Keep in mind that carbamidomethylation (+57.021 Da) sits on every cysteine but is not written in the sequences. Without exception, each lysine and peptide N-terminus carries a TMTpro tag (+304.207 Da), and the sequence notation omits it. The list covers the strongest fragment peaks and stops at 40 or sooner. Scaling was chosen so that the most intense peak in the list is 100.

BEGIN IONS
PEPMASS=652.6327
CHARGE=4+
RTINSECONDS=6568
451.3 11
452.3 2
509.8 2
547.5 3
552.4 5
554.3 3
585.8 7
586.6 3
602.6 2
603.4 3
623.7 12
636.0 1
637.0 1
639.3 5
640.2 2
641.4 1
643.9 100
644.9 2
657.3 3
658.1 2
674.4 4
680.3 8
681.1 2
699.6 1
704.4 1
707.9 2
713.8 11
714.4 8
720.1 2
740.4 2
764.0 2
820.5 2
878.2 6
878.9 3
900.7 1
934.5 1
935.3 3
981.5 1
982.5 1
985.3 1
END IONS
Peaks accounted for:
- 451.3: y1 +K
- 552.4: y2 +T
- 639.3: y3 +S
- 740.4: y4 +T
- 554.3: b4++
- 878.2: b9++
- 452.3: y1 isotope
- 640.2: y3 isotope
Proposed sequence: LKEQYQQLDITSTK (90%)
Precursor mass error: -3.2 ppm
Explained intensity: 15%
Source protein: Girdin (CCDC88A, Q3V6T2)
Protein positions: 1292-1305
Organism: Homo sapiens
Precursor neutral mass: 2606.502 Da
Order not shown by the fragments: L1-Q4, Y5-D9

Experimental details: Sample: Homo sapiens. Proximity labeling screen to identify signaling partners of the G protein alpha subunit Galphaq in HEK293A cells using TurboID fused to wild-type or constitutively active (Q209L) Galphaq, with a plasma membrane-targeted TurboID-CaaX as a non-specific control, each in triplicate. Biotinylated proteins were captured by streptavidin and quantified by TMT10plex multiplexed LC-MS/MS. Sample conditions: strain: HEK293A; material: cells; extract: streptavidin pulldown of biotinylated proteins; multiplexed conditions: Galphaq(Q209L)-TurboID, Galphaq(wild type)-TurboID, TurboID-CaaX control. The enzyme used for digestion was trypsin. The measurements used Orbitrap Fusion as the mass spectrometer and CID for fragmentation. Low-resolution MS/MS; allow 0.5 m/z on fragment masses.